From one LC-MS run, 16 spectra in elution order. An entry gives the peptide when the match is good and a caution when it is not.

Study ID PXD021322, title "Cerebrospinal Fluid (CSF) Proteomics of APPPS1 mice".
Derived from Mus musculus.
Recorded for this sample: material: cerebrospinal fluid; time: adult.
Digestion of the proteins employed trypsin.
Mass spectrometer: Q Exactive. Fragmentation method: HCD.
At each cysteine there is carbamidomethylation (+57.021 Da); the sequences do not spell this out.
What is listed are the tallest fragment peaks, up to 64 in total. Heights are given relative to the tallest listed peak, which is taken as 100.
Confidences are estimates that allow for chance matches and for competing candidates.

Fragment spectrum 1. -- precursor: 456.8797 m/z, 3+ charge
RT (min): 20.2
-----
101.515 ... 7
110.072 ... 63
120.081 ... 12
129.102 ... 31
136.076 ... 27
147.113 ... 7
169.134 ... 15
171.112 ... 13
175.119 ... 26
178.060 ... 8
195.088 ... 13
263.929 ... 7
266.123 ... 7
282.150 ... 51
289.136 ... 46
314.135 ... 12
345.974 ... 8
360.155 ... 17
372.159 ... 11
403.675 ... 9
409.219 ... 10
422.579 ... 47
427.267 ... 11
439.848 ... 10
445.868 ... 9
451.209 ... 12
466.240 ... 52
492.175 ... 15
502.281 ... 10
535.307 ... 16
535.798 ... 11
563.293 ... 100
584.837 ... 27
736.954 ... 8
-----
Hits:
- GHHCLNSPGSFR (secure)
Explained peaks:
ion	m/z
y5	563.293
imm(H)	110.072
y4	466.240
y5^2	282.150
y1	175.119
b6^2	360.155
b4	492.175
b2	195.088
b3-H2O	314.135
precursor-NH3^3	451.209
imm(F)	120.081
y3	409.219
b7^2	403.675

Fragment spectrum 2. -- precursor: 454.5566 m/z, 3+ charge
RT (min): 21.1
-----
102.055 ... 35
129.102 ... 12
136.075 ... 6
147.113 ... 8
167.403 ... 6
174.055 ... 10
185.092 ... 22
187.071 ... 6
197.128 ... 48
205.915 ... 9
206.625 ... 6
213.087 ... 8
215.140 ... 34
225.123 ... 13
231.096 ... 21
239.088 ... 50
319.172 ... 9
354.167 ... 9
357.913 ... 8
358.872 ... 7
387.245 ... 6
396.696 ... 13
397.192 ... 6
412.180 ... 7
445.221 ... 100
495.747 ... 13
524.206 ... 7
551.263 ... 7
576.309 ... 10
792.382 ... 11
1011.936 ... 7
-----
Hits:
- ELETPSEEKSGR (probable)
Explained peaks:
ion	m/z
y8^2	445.221
a1	102.055
a2	215.140
internal-PS	185.092
internal-ET	231.096
b2-H2O	225.123
y9^2	495.747
y7^2	396.696
y7	792.382
y5	576.309
b3-H2O	354.167
y3	319.172
internal-ET-H2O	213.087
y10-H2O^2	551.263

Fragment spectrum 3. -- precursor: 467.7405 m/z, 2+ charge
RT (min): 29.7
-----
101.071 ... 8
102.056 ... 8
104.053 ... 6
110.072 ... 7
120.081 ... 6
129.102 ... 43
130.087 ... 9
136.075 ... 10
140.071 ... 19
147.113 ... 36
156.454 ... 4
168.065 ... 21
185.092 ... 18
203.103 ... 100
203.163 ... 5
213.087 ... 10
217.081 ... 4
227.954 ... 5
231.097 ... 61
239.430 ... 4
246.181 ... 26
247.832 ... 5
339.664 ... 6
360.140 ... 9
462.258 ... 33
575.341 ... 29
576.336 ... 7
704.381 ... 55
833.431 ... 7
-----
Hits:
- TEEISEVK (secure)
Explained peaks:
ion	m/z
a2	203.103
b2	231.097
y6	704.381
y1-H2O	129.102
y1	147.113
y4	462.258
y5	575.341
y2	246.181
b2-H2O	213.087
y1-NH3	130.087
b3	360.140
imm(E)	102.056
y7	833.431
internal-SE	217.081

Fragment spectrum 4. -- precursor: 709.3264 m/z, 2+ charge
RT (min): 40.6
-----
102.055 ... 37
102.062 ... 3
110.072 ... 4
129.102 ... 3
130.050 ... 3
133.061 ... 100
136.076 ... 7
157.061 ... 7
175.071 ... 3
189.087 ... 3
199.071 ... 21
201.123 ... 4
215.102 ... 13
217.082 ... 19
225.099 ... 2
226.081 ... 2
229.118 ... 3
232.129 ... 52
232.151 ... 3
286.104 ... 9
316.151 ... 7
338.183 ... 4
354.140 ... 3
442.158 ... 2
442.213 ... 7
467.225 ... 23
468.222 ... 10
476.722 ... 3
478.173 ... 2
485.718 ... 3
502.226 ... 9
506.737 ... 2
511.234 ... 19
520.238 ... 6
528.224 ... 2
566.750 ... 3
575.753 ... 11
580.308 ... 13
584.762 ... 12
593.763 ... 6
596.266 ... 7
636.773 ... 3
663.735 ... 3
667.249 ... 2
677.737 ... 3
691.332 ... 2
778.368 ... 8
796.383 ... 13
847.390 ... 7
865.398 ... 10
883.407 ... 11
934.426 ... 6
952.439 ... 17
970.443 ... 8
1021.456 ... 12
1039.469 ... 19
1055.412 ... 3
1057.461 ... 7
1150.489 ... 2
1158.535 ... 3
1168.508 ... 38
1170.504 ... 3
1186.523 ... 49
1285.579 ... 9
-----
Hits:
- ISHELESSSSEVN (secure)
Explained peaks:
ion	m/z
y1	133.061
y2	232.129
b11	1186.523
b11-H2O	1168.508
imm(E)	102.055
b4	467.225
internal-ES-H2O	199.071
internal-ES	217.082
b10-H2O	1039.469
b9-H2O	952.439
b7	796.383
y2-NH3	215.102
b5	580.308
b11-H2O^2	584.762
b8	883.407
b8-H2O	865.398
b12	1285.579
b7-H2O	778.368
b9	970.443
internal-SS-H2O	157.061
internal-SEV	316.151
b8^2	442.213
b11^2	593.763
b10-H2O^2	520.238
imm(H)	110.072
b2	201.123
b3	338.183
internal-SS	175.071
internal-SHE	354.140
internal-ES-CO	189.087
internal-EV	229.118
b9-H2O^2	476.722
internal-SH	225.099
b6-H2O	691.332

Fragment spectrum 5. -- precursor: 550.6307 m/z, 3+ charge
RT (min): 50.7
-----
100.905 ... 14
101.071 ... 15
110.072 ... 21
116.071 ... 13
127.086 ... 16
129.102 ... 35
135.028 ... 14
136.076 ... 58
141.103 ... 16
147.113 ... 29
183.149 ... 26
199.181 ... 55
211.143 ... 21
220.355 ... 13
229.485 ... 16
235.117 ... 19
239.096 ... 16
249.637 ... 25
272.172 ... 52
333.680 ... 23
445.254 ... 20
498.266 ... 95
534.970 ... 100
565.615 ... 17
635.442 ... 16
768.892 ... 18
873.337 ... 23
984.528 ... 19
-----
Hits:
- LPPHPIQSGGPAPEPR (probable)
Explained peaks:
ion	m/z
y4	498.266
y2	272.172
a2	183.149
y4^2	249.637
y6^2	333.680
b2	211.143
imm(H)	110.072
b4	445.254
b10	984.528
y15^2	768.892
imm(Q)	101.071

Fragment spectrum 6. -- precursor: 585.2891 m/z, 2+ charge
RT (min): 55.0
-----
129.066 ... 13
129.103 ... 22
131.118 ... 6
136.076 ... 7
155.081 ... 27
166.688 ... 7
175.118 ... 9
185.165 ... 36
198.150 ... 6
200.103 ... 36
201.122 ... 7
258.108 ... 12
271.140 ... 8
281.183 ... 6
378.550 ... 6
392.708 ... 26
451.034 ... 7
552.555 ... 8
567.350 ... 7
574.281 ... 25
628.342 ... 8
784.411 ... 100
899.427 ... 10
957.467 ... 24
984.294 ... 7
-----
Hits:
- GAAADPLCAPAR (secure)
Explained peaks:
ion	m/z
y7	784.411
b3	200.103
y7^2	392.708
y5	574.281
b2	129.066
internal-AAD	258.108
y8	899.427
y1	175.118
b4	271.140

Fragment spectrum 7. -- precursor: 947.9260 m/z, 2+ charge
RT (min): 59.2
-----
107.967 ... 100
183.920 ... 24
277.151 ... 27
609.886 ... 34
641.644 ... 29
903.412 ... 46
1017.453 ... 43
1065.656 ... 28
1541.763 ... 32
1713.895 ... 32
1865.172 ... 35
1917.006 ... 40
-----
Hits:
- YITQENENPNSDDISR (uncertain)
Explained peaks:
ion	m/z
y8	903.412
y9	1017.453
b2	277.151

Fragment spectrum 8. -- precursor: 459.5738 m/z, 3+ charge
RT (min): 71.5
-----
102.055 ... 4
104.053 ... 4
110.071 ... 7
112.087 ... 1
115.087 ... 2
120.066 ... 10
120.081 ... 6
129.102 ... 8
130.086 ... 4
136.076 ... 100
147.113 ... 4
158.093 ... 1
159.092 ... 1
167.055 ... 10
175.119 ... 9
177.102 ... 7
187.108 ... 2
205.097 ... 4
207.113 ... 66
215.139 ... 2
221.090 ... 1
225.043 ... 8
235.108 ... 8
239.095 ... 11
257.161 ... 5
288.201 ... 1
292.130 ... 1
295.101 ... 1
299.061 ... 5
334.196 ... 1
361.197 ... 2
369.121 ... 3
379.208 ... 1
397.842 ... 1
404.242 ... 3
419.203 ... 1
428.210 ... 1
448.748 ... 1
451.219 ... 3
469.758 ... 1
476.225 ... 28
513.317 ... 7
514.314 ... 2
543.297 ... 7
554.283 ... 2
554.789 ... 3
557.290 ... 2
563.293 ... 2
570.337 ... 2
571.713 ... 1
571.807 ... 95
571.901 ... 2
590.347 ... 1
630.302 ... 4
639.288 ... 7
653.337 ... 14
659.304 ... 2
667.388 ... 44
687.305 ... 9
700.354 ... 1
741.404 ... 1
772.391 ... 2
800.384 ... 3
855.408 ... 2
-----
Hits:
- AYGFRDPGPQLR (secure)
Explained peaks:
ion	m/z
imm(Y)	136.076
y10^2	571.807
a2	207.113
y6	667.388
internal-GFRD	476.225
y11^2	653.337
y1	175.119
b2	235.108
internal-GF-CO	177.102
y4	513.317
y9^2	543.297
imm(F)	120.081
y4^2	257.161
internal-GF	205.097
internal-GFR	361.197
y5	570.337
y10-NH3^2	563.293
y2	288.201
internal-FRD	419.203
y6^2	334.196
y8^2	469.758
imm(R-NH3)	112.087
internal-YG	221.090
y1-NH3	158.093
b3	292.130

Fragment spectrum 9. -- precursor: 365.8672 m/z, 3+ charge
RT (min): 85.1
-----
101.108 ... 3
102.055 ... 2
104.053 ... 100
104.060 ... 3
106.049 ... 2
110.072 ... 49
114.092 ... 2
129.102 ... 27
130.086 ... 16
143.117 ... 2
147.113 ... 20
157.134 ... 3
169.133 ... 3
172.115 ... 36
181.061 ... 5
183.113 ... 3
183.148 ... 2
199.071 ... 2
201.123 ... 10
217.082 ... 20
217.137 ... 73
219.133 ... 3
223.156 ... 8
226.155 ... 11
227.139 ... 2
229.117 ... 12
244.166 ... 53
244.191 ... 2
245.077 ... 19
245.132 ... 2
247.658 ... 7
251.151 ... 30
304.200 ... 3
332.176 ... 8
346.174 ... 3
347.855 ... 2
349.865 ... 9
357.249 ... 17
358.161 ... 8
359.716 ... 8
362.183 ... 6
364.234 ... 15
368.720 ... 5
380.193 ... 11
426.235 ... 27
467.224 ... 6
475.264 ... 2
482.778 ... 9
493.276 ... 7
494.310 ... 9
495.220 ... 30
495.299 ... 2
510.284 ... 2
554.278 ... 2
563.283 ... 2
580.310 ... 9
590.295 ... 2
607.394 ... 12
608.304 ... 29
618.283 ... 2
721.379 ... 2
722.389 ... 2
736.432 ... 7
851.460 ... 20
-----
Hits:
- MIDELHLPK (secure)
Explained peaks:
ion	m/z
imm(M)	104.053
a2	217.137
y2	244.166
imm(H)	110.072
internal-LH	251.151
internal-DELH	495.220
y1-H2O	129.102
y7^2	426.235
y7	851.460
internal-DE-CO	217.082
y1	147.113
internal-DE	245.077
y3	357.249
y1-NH3	130.086
internal-LHL	364.234
internal-ID	229.117
y5	607.394
internal-ELH	380.193
y2-H2O	226.155
internal-ID-CO	201.123
y4	494.310
y8^2	482.778
internal-IDE	358.161
internal-LH-CO	223.156
y6-H2O^2	359.716
y4^2	247.658
y6	736.432
internal-ELHL	493.276
internal-ELH-H2O	362.183
y6^2	368.720
y5^2	304.200
imm(K)	101.108
imm(E)	102.055
b2	245.132
y2-NH3	227.139

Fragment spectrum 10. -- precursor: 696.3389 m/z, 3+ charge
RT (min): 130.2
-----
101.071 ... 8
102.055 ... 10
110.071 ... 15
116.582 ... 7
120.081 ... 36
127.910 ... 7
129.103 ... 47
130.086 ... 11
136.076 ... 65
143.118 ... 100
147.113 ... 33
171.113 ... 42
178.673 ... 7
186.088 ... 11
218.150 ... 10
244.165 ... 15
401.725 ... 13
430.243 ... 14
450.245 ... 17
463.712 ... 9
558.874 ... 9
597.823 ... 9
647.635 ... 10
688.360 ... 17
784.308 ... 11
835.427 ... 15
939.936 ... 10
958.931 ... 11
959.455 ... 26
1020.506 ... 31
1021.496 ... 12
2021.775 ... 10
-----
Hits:
- GLSDNCHGLLGQFLNQDAK (probable)
Explained peaks:
ion	m/z
a2	143.118
y1-H2O	129.103
b2	171.113
imm(F)	120.081
y1	147.113
y9	1020.506
y6	688.360
imm(H)	110.071
y7	835.427
b7	784.308
internal-GQ	186.088
y1-NH3	130.086
y2	218.150
imm(Q)	101.071

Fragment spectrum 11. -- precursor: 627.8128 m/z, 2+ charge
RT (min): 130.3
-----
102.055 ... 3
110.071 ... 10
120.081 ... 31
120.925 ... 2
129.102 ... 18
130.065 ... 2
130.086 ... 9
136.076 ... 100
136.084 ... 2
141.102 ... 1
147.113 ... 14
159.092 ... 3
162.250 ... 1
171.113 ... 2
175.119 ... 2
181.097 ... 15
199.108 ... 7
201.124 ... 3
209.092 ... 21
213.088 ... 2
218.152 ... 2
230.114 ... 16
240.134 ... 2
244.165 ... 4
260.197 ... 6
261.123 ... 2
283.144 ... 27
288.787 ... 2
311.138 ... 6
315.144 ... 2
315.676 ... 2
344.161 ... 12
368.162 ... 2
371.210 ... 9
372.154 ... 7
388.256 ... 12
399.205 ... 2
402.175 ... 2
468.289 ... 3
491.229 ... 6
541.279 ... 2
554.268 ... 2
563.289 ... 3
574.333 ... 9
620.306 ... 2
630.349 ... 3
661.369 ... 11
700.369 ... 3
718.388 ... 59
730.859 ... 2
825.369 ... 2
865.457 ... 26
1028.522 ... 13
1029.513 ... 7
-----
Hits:
- EPYFGSWGALK (secure)
Explained peaks:
ion	m/z
imm(Y)	136.076
y7	718.388
imm(F)	120.081
internal-YF-CO	283.144
y8	865.457
b2-H2O	209.092
y1-H2O	129.102
y1	147.113
y9	1028.522
y4	388.256
y6	661.369
y5	574.333
y1-NH3	130.086
b3-H2O	372.154
a2	199.108
y2	260.197
internal-YF	311.138
a1	102.055
y10^2	563.289
imm(W)	159.092
internal-PY	261.123
internal-SWGA	402.175
internal-YFG	368.162
internal-WGA	315.144

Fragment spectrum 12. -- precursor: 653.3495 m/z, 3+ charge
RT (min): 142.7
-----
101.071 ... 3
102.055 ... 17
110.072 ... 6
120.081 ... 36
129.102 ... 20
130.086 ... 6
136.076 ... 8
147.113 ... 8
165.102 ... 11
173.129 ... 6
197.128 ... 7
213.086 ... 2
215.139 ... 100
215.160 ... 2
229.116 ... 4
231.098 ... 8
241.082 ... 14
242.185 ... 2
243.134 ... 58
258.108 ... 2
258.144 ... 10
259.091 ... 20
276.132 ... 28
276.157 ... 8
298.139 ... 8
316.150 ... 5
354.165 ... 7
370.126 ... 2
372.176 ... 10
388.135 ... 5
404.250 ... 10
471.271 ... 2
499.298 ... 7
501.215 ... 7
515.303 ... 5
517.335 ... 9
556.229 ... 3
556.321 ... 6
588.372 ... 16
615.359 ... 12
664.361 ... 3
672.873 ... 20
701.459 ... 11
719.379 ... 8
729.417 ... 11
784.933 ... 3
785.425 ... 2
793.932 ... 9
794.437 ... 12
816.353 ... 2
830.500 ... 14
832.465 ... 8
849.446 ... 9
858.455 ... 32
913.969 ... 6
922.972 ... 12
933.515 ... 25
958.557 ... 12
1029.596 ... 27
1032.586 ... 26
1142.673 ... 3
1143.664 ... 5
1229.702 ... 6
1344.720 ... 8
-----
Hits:
- LEEEIDSLAQELALKEK (secure)
Explained peaks:
ion	m/z
a2	215.139
b2	243.134
y15^2	858.455
y9	1029.596
internal-EE	259.091
y12^2	672.873
y1-H2O	129.102
imm(E)	102.055
y5	588.372
internal-EE-H2O	241.082
y7	830.500
y8	958.557
y16^2	922.972
y11^2	615.359
y14^2 M+1	794.437
y13^2	729.417
y6	701.459
y3	404.250
y2-H2O	258.144
b3	372.176
y14^2	793.932
y15-H2O^2	849.446
y4	517.335
internal-IDS-H2O	298.139
y2	276.157
y1	147.113
y12	1344.720
internal-EE-CO	231.098
b3-H2O	354.165
b4	501.215
y11	1229.702
y16-H2O^2	913.969
y1-NH3	130.086
internal-IDS	316.150
internal-EEE	388.135
y9^2	515.303
imm(Q)	101.071
y10	1142.673
y12-NH3^2	664.361
y14-H2O^2	784.933
internal-EEE-H2O	370.126
b7	816.353
internal-QE	258.108
internal-LK	242.185
y8-NH3^2	471.271
y14-NH3^2	785.425

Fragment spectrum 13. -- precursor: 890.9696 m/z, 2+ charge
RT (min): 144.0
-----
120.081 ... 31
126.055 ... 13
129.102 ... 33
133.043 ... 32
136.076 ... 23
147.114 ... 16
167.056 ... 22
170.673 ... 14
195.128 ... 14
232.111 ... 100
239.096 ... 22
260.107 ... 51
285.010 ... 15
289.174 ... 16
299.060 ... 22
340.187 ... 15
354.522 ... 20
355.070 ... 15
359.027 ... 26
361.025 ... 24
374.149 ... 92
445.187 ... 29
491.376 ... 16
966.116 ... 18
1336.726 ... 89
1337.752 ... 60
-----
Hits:
- CVNAPLEGYYVVAVVK (probable)
Explained peaks:
ion	m/z
a2	232.111
b3	374.149
b2	260.107
y1-H2O	129.102
a1	133.043
b4	445.187
imm(Y)	136.076
y1	147.114
internal-PLE	340.187

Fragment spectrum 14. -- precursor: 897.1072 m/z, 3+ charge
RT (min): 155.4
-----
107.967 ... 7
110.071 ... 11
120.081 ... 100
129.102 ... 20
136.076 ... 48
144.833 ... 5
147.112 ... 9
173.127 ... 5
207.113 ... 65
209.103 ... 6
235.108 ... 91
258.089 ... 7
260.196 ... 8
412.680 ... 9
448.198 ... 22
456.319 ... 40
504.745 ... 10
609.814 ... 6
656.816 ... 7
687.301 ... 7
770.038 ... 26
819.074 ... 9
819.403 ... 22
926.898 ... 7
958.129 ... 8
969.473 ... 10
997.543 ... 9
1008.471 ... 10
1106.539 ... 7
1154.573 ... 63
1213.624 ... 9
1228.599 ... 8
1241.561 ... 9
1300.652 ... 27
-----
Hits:
- AYFPCIGCVHAISTDSPDLEPVLK (probable)
Explained peaks:
ion	m/z
imm(F)	120.081
b2	235.108
a2	207.113
y21^2	1154.573
imm(Y)	136.076
y4	456.319
y12	1300.652
y1-H2O	129.102
imm(H)	110.071
y18^2	969.473
y1	147.112
y9	997.543
y11	1213.624
y2	260.196
internal-PC	258.089
internal-HA	209.103

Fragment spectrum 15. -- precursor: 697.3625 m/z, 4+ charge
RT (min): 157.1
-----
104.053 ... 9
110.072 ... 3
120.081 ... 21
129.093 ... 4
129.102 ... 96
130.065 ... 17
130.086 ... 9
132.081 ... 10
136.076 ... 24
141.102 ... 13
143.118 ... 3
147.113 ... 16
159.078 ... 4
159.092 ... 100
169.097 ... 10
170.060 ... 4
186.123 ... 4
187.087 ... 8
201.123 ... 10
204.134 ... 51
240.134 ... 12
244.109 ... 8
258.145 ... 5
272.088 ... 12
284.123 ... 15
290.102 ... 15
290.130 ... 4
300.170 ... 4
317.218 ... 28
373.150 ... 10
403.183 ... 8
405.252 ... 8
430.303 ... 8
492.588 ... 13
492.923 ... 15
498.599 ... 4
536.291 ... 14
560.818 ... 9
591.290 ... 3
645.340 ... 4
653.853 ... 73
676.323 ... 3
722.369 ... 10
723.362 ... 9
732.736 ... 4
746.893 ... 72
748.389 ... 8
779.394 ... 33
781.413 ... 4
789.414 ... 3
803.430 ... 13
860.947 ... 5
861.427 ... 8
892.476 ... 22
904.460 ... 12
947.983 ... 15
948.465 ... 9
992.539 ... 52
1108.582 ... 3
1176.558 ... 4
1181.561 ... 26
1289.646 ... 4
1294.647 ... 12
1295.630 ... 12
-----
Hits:
- KYLMWGLSSDLWGEKPNTSYIIGK (secure)
Explained peaks:
ion	m/z
imm(W)	159.092
y1-H2O	129.102
y12^2	653.853
y13^2	746.893
y9	992.539
y2	204.134
b6	779.394
y3	317.218
b10	1181.561
imm(Y)	136.076
b7	892.476
y1	147.113
y17^2	947.983
b4	536.291
y14^2	803.430
internal-EK-H2O	240.134
y16^2	904.460
b11	1294.647
internal-LS	201.123
internal-WGE	373.150
b5	722.369
y1-NH3	130.086
y10^2	560.818
imm(M)	104.053
internal-WG	244.109
b3	405.252
y4	430.303
internal-LSSD	403.183
internal-EK	258.145
y15^2	860.947
y2-H2O	186.123
y12-NH3^2	645.340
internal-LW	300.170
b10^2	591.290

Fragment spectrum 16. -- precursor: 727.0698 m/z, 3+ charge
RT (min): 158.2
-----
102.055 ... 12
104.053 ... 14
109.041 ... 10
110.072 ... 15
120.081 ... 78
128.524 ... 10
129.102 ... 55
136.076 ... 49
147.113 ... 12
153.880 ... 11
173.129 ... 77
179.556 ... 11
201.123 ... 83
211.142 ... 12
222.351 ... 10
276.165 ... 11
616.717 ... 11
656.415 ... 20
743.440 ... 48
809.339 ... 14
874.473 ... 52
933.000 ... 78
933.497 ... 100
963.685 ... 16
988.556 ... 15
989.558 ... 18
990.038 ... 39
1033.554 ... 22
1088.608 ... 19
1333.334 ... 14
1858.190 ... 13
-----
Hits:
- LSISGDYNLKTLMSPLGITR (probable)
Explained peaks:
ion	m/z
y17^2	933.497
b2	201.123
a2	173.129
y8	874.473
imm(Y)	136.076
y7	743.440
y18^2	990.038
y19^2	1033.554
y6	656.415
y10	1088.608
imm(M)	104.053
y2	276.165